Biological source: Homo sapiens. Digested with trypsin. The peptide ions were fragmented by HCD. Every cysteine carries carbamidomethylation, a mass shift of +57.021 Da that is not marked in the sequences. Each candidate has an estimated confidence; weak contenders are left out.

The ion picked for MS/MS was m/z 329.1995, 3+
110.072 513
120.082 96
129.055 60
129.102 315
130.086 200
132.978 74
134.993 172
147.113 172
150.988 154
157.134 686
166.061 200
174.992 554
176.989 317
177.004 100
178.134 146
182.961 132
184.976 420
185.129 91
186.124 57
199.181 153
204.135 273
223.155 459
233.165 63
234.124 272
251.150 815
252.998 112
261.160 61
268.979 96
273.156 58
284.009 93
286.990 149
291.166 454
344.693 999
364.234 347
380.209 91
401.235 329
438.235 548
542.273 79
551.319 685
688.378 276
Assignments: y1 +K (147.11); y2 +G (204.14); y3 +S (291.17); y4 +F (438.24); y5 +I (551.32); y6 +H (688.38); y6^2+ (344.69); y7^2+ +L (401.24); b2 +AL (185.13); y1-H2O (129.10); y1-NH3 (130.09); y2-H2O (186.12); y3-H2O (273.16); a2 (157.13); int(LH-CO) (223.16); int(IF-CO) (233.17); int(LH) (251.15); int(IF) (261.16); int(LLH) (364.23); immonium H (110.07); immonium F (120.08)
Proposed sequence: ALLHIFSGK - 0.99
PTMs: none
Calculated monoisotopic mass: 984.5757 Da
Intensity explained: 69%
Measured neutral mass: 984.577 Da
Order taken from the database: A1-L2